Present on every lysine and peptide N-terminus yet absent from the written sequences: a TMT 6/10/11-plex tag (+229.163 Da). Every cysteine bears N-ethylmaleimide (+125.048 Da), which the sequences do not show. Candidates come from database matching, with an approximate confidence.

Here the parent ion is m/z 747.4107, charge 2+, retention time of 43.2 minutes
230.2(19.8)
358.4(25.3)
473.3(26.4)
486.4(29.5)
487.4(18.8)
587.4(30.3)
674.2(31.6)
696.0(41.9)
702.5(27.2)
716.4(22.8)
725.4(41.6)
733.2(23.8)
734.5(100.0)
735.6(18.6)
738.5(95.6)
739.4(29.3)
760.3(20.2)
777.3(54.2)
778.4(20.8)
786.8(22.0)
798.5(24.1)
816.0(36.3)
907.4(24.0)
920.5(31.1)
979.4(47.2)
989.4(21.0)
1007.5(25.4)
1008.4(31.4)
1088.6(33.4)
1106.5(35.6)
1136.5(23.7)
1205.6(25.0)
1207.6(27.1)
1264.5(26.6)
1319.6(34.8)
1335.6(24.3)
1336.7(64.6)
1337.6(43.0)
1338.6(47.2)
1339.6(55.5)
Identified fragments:
b2	358.4
b3	486.4
b4	587.4
b5-H2O	716.4
b5	734.5
b5 13C	735.6
prec-H2O++	738.5
y6	760.3
y7	907.4
b6	920.5
b7-H2O	989.4
b7	1007.5
y8	1008.4
b8-H2O	1088.6
b8	1106.5
y9	1136.5
b9	1205.6
y10	1207.6
b10	1319.6
ID: GAQTFWSVVNR
Estimated probability: 0.99
Elemental formula: C65[13C]4H105N18[15N]O18
Explained intensity: 47%
Bond coverage: 10 of 10
Source protein: Huntingtin-interacting protein 1 (Hip1, Q8VD75)
Location: 72-82
Residues the ladder does not order: none

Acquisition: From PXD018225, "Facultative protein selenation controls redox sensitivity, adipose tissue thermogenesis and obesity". The sample was sourced from Mus musculus. Digest: trypsin. Acquisition: CID on LTQ Orbitrap Velos. Expect fragment mass errors of up to 0.5 m/z.